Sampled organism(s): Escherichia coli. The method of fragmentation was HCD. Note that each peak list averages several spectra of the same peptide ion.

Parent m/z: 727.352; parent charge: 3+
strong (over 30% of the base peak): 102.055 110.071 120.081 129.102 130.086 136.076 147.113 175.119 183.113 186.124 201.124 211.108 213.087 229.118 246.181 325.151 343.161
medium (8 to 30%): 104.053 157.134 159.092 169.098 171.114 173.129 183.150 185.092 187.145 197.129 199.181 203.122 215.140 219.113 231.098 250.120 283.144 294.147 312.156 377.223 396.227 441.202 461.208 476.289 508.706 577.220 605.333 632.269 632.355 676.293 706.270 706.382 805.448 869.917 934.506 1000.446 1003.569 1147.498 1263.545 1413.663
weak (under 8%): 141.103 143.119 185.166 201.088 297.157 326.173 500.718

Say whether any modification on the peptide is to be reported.
Yes: a sodium ion in place of a proton on D6.

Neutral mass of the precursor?
In daltons, 2179.034, from (m/z − 1.00728) × 3.

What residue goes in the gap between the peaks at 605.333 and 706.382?
The two peaks differ by 101.049; this matches threonine (T), residue mass 101.048.

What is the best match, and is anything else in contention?
- EVNVPDIGGDEVEVTEVMVK with a sodium ion in place of a proton (+21.982 Da); the site is not settled, almost certain

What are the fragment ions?
y_1 (147.113), y_2 (246.181), y_3 (377.223), y_4 (476.289), y_5 (605.333), y_6 (706.382), y_7 (805.448), y_16^2+ (869.917), b_2 (229.118), b_3 (343.161), b_6 (676.293), b_11 (1147.498), y_1-18 (129.102), y_1-17 (130.086), b_2-18 (211.108), b_3-18 (325.151), b_10-18 (1000.446), a_1 (102.055), a_2 (201.124), int IG-28 (143.119), int IG (171.114), int VP (197.129), int TE-18 (213.087), int TE (231.098), int TEVM (461.208), int PD[Cation:Na]IGGD (577.220), immonium M (104.053)